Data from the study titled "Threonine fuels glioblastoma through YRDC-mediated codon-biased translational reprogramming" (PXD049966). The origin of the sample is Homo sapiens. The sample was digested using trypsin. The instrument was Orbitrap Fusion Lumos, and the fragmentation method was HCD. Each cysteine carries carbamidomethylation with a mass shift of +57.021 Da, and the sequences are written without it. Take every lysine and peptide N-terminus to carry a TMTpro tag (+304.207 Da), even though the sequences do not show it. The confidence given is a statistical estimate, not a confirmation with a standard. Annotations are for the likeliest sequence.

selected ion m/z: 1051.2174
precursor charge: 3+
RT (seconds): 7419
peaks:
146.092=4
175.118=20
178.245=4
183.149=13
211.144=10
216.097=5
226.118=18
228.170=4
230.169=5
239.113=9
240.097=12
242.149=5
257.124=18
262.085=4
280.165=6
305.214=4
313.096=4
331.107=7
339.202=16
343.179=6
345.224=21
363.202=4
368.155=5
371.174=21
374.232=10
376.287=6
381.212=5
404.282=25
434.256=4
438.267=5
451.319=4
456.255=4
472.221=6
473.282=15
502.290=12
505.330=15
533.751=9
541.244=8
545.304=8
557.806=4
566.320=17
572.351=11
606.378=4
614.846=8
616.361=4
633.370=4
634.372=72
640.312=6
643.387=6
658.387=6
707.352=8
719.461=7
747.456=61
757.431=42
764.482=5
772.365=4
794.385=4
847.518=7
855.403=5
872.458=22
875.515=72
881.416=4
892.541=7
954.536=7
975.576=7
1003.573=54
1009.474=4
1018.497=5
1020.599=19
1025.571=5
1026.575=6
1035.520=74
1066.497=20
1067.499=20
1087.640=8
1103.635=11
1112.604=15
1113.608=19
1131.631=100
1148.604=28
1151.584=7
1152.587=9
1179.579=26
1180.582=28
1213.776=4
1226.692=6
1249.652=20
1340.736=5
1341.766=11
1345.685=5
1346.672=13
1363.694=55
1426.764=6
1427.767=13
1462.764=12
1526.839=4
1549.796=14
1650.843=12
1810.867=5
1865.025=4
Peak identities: 175.118 y1 +R, 345.224 y3 +GL, 473.282 y4 +Q, 572.351 y5 +V, 643.387 y6 +A, 757.431 y7 +N, 872.458 y8 +D, 1035.520 y9 +Y, 1148.604 y10 +I, 1249.652 y11 +T, 1363.694 y12 +N, 1462.764 y13 +V, 1549.796 y14 +S, 1650.843 y15 +T, 1810.867 y16 +C, 404.282 b1 +V, 505.330 b2 +T, 634.372 b3 +E, 747.456 b4 +L, 875.515 b5 +Q, 1003.573 b6 +Q, 1131.631 b7 +Q, 1341.766 b9 +PL, 456.255 y4-17, 1018.497 y9-17, 1345.685 y12-18, 1346.672 y12-17, 616.361 b3-18, 376.287 a1, 606.378 a3, 719.461 a4, 847.518 a5, 975.576 a6, 1103.635 a7, 183.149 internal PL-28, 211.144 internal PL, 216.097 internal NT, 226.118 internal QP, 242.149 internal LQ, 257.124 internal QQ, 262.085 internal CT, 339.202 internal QPL, 371.174 internal PLC, 472.221 internal PLCT, 305.214 tag ion
First choice: VTELQQQPLCTSVNTIYDNAVQGLR
Reliability: 99%
PTMs: only the fixed ones
Elemental formula: C129[13C]7H224N36[15N]2O45S
Theoretical neutral mass: 3150.6304 Da
Precursor error: -0.0 ppm
Intensity explained: 68%
Bond coverage: 22 of 24
Species: Homo sapiens
Residues the ladder does not order: P8-L9, G23-L24